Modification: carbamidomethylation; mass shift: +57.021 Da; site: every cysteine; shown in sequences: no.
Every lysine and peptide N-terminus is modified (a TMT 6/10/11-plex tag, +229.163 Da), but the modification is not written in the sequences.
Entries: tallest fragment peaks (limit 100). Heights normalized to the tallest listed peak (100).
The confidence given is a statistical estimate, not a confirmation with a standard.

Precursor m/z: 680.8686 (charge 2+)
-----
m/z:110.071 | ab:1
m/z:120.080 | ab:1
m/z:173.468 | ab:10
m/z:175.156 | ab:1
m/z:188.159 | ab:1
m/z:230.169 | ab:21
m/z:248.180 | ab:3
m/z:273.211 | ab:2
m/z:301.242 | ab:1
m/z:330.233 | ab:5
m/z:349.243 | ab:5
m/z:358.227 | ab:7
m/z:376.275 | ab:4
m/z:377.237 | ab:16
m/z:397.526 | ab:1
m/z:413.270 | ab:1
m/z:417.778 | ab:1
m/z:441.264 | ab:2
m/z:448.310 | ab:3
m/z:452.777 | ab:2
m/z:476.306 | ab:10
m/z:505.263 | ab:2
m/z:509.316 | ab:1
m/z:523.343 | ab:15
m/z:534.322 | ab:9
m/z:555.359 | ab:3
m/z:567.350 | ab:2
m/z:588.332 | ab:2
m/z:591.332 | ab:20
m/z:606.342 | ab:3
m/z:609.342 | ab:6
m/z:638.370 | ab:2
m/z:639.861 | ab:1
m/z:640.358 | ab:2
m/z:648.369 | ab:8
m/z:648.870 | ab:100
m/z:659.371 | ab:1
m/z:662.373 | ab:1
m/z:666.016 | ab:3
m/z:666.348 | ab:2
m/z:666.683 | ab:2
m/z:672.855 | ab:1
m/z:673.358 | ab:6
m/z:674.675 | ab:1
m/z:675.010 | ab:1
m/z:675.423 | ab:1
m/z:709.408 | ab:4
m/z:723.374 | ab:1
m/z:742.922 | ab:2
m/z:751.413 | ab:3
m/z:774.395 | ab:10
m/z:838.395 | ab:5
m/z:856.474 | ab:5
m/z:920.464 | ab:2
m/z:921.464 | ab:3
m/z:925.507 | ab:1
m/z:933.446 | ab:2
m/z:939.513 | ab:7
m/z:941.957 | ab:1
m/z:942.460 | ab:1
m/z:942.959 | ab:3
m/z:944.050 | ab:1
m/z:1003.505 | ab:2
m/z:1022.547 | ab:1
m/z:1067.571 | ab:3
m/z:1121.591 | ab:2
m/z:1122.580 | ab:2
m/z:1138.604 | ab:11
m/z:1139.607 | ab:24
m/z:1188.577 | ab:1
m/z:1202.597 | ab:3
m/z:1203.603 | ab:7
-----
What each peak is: [(376.275, "y1 +K"), (523.343, "y2 +F"), (638.370, "y3 +D"), (709.408, "y4 +A"), (856.474, "y5 +F"), (1003.505, "y6 +M(ox)"), (358.227, "b1 +Q"), (505.263, "b2 +M(ox)"), (723.374, "b4 +FA"), (838.395, "b5 +D"), (939.513, "y6-CH4SO"), (441.264, "b2-CH4SO"), (588.332, "b3-CH4SO"), (659.371, "b4-CH4SO"), (774.395, "b5-CH4SO"), (921.464, "b6-CH4SO"), (330.233, "a1"), (648.870, "precursor-CH4SO++"), (120.080, "imm. F"), (230.169, "intact tag")]
Likeliest peptide: QM(ox)FADFK (confidence 90%)
Formula: C57[13C]8H99N11[15N]2O16S
Precursor mass error: -2.6 ppm
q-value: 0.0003
From protein: Putative heat shock protein (CTHT_0055270, G0SBY8)
Order taken from the database: none

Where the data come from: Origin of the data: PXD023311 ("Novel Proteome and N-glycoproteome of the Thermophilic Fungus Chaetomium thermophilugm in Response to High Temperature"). The sample was sourced from Thermochaetoides thermophila. Sample details: strain: CGMCC 3.17990; material: mycelium; medium: CCM medium; time: 3 days growth; temperature: 30, 50 and 55 °C mixed in one TMT set; fraction: 7. Protein digestion was performed with trypsin. Fragment spectra were generated by HCD and measured on Q Exactive Plus.